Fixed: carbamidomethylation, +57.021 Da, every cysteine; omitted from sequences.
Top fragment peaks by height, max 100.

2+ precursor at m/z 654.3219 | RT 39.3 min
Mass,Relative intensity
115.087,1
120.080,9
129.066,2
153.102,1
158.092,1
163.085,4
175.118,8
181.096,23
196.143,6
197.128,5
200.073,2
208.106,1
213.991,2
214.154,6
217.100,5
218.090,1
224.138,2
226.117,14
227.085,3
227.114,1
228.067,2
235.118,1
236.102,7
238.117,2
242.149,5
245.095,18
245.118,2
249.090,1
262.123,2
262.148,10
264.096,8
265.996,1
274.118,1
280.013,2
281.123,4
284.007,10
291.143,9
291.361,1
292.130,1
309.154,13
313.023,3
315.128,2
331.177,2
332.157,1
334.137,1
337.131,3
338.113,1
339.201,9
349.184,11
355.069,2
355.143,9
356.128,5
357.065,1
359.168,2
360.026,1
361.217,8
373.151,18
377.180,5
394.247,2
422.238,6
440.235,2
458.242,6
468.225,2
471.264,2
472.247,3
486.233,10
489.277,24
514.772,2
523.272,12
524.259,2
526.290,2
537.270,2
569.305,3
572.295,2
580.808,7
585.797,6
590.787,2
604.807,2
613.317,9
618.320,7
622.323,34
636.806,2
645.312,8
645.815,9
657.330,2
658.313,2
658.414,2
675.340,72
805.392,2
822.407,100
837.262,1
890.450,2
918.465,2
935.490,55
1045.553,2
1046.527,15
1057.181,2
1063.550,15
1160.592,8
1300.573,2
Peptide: M[+15.9949]PQIFGEQVSR - confident
PTMs: oxidation on M1 | Chemical formula: C56H90N16O18S | Mass error: -3.6 ppm | Bonds covered: 10 of 10 | Observed mass: 1306.629 Da
Identified fragments:
120.080	imm. F
158.092	y1-NH3+
175.118	y1+
181.096	b2-CH4SO+
214.154	internal-QI-CO
217.100	a2+
226.117	internal-PQ
227.085	b2-H2O+
242.149	internal-QI
245.095	b2+
262.148	y2+
309.154	b3-CH4SO+
315.128	internal-GEQ
334.137	internal-FGE
339.201	internal-PQI
355.143	b3-H2O+
356.128	b3-NH3+
361.217	y3+
373.151	b3+
422.238	b4-CH4SO+
458.242	a4+
468.225	b4-H2O+
471.264	y4-H2O+
472.247	y4-NH3+
486.233	b4+
489.277	y4+
523.272	y9-H2O++
569.305	b5-CH4SO+
572.295	y10-NH3++
580.808	y10++
618.320	y5+
622.323	p-CH4SO++
645.312	p-H2O++
645.815	p-NH3++
657.330	y6-H2O+
658.313	y6-NH3+
675.340	y6+
822.407	y7+
918.465	y8-NH3+
935.490	y8+
1046.527	y9-NH3+
1063.550	y9+
1160.592	y10+

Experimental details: The sample analysed here came from Homo sapiens. Precursors were fragmented using HCD.